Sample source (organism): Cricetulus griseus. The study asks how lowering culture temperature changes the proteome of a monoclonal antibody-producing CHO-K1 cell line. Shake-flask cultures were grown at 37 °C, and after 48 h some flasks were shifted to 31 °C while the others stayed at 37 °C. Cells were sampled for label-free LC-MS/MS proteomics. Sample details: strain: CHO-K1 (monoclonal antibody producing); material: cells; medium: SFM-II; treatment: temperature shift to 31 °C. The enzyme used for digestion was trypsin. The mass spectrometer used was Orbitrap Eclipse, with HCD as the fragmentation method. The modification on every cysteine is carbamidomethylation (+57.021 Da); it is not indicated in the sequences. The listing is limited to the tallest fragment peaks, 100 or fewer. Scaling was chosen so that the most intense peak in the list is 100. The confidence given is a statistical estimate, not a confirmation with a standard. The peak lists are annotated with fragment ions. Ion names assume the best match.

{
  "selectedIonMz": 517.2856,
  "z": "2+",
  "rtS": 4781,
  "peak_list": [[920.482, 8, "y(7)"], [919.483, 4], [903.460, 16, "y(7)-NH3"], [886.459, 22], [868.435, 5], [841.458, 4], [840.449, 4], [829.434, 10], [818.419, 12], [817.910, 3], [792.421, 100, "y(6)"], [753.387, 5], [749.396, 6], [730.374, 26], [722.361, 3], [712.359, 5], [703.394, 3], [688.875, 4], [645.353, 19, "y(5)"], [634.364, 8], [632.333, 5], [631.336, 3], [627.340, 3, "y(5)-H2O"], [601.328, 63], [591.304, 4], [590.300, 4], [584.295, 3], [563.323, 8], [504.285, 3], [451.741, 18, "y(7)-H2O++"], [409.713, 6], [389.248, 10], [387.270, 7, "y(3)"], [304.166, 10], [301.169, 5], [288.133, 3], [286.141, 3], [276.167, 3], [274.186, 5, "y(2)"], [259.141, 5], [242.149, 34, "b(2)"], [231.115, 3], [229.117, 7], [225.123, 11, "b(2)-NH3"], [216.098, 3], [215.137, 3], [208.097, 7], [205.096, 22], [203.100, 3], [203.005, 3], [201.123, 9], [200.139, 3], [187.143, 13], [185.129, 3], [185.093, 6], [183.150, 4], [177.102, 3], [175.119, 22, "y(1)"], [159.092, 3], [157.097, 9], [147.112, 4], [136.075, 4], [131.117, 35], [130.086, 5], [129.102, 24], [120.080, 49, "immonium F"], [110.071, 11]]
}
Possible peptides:
* LQFEELVR	0.99
Formula: C47H76N12O14
Precursor error: -3.6 ppm
Backbone bonds with an ion: 6 of 7
Source protein: Pyruvate kinase (H671_4g13041, A0A098KXC0)
Neutral mass: 1032.557 Da